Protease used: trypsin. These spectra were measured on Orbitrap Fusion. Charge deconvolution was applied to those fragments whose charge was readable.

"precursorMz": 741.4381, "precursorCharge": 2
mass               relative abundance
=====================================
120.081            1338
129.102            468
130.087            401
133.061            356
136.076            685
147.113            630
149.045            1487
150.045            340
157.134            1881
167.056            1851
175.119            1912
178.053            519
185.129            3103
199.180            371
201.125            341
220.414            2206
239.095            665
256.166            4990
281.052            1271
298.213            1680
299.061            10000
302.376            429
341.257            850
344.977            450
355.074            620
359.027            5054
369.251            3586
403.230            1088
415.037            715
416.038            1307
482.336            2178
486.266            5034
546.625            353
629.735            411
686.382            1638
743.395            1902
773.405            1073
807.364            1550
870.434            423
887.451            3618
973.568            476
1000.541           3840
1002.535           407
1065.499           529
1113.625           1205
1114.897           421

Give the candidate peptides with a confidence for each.
AIALLLNSSIPVDR - 0.99

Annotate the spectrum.
a2 at 157.134, y1 at 175.119, b2 at 185.129, int. SI at 201.125, b3 at 256.166, int. IAL at 298.213, a4 at 341.257, b4 at 369.251, b5 at 482.336, y4 at 486.266, y6 at 686.382, y7 at 773.405, y8-NH3 at 870.434, y8 at 887.451, y9 at 1000.541, y10 at 1113.625

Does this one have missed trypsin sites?
Missed cleavages: none.

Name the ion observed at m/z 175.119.
m/z 175.119 is identified as y1, representing the last residue (R), charge 1+.